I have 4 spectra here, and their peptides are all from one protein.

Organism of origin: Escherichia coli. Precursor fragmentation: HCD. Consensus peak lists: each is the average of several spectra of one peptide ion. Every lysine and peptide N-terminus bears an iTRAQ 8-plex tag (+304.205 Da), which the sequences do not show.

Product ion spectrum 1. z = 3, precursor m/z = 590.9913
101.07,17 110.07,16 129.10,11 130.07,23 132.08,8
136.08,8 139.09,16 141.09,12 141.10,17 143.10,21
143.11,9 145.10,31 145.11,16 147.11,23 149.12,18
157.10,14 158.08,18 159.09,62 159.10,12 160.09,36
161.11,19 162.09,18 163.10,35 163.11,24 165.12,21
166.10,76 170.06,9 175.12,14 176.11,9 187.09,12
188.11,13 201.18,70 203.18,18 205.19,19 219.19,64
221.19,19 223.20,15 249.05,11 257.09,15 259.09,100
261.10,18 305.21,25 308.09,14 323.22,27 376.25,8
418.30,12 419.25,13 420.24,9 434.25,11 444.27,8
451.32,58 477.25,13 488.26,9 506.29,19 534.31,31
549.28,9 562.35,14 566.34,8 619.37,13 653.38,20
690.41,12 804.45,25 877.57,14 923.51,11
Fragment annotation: y1 = 451.32, y2 = 566.34, y3 = 653.38, b1 = 419.25, b2 = 506.29, b3 = 619.37, b4 = 690.41, b5 = 804.45, imm(Q) = 101.07, imm(W) = 159.09, whole tag = 305.21
Peptide: NSLANWQSDK [0.99]

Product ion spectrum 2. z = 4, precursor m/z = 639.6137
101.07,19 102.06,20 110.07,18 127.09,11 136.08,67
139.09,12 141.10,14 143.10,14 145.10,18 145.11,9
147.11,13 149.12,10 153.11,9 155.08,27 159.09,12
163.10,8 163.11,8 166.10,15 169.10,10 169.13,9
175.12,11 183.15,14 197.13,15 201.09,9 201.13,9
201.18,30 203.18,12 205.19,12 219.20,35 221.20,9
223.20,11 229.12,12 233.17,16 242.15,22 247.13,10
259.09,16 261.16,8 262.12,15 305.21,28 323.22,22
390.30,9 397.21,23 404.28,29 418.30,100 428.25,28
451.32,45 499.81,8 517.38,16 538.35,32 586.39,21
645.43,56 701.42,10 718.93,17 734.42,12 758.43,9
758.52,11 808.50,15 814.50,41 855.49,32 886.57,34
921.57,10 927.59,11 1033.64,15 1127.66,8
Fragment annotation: y1 = 451.32, y2 = 538.35, y3 = 701.42, y5 = 855.49, y5++ = 428.25, b1 = 418.30, b3 = 586.39, b5 = 814.50, b6 = 927.59, b8 = 1127.66, a1 = 390.30, int IAG = 242.15, int PALD = 397.21, imm(E) = 102.06, imm(Y) = 136.08, whole tag = 305.21
Peptide: LPALDLAEFNIAGAPGYSK [0.99]

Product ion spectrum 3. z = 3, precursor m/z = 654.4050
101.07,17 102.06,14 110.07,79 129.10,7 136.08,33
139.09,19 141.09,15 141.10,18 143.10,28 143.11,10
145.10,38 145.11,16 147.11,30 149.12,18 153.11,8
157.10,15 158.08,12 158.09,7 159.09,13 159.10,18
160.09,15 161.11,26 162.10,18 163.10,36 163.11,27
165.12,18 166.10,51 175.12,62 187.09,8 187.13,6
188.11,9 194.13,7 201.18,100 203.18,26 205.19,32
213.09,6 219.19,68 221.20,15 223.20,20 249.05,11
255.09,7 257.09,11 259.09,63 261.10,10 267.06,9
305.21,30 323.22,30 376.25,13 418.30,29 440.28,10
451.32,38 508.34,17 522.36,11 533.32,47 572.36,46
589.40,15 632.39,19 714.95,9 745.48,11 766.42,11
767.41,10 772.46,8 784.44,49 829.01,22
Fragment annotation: y1 = 175.12, y5 = 572.36, y7 = 784.44, y10++ = 714.95, y11++ = 772.46, b1 = 418.30, b2 = 533.32, b3 = 632.39, b4 = 745.48, b5++ = 589.40, y1-NH3 = 158.09, y7-H2O = 766.42, y7-NH3 = 767.41, b10-NH3++ = 829.01, imm(Q) = 101.07, whole tag = 305.21
Peptide: LDVIKPDGQVLR [0.99]

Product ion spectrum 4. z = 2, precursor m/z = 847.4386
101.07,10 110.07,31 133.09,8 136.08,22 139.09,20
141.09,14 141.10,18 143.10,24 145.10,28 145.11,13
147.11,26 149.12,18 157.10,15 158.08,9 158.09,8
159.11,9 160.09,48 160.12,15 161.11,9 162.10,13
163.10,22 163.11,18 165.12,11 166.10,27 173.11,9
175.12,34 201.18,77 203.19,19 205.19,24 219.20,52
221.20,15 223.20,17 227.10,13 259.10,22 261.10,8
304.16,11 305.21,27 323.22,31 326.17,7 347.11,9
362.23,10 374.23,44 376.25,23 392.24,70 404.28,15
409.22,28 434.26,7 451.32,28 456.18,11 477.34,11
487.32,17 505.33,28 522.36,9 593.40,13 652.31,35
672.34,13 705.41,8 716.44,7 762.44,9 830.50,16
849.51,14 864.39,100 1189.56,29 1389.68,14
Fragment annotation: y1 = 175.12, y3 = 409.22, y5 = 652.31, y7 = 864.39, y10 = 1189.56, b1 = 392.24, b2 = 505.33, b5 = 830.50, y1-NH3 = 158.09, b2-H2O = 487.32, int PLD = 326.17, int DPDQ = 456.18, imm(Q) = 101.07, whole tag = 305.21
Peptide: SIPLDPDQDFSR [0.99]

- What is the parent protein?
  Alpha-2-macroglobulin (yfhM, P76578).